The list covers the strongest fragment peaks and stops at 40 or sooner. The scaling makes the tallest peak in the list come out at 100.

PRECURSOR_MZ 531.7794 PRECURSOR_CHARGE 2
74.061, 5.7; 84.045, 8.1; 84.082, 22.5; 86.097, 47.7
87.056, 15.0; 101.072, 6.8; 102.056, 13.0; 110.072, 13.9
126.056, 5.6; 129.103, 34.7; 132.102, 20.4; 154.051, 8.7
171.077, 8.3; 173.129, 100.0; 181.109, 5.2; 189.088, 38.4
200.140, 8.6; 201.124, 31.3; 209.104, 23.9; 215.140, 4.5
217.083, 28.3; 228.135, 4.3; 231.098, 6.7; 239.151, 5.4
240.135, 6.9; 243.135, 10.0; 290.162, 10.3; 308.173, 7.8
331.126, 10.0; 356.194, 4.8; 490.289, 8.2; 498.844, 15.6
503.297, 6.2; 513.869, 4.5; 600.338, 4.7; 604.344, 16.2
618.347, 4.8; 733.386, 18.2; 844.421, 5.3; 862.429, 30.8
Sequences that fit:
- SLEETNRTL [0.99]
Modified residues: none
Theoretical neutral mass: 1061.5353 Da
Mass error: +8.4 ppm
Backbone bonds with an ion: 5 of 8
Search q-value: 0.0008
Measured neutral mass: 1061.544 Da
Ion assignments: 132.102 [y1], 503.297 [y4], 604.344 [y5], 733.386 [y6], 862.429 [y7], 201.124 [b2], 215.140 [y2-H2O], 844.421 [y7-H2O], 173.129 [a2], 231.098 [ET internal], 243.135 [LE internal], 74.061 [immonium T], 84.045 [immonium E-H2O], 86.097 [immonium L/I], 87.056 [immonium N], 102.056 [immonium E]

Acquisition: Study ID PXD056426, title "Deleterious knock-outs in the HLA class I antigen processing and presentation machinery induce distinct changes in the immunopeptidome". Species sampled: Homo sapiens. The sample: strain: HAP1; material: cultured cells; extract: HLA class I immunopeptides (W6/32 immunoprecipitation). No protease digestion was performed before the peptides were measured. The fragmentation method was HCD, and the measurements were made on Q Exactive HF.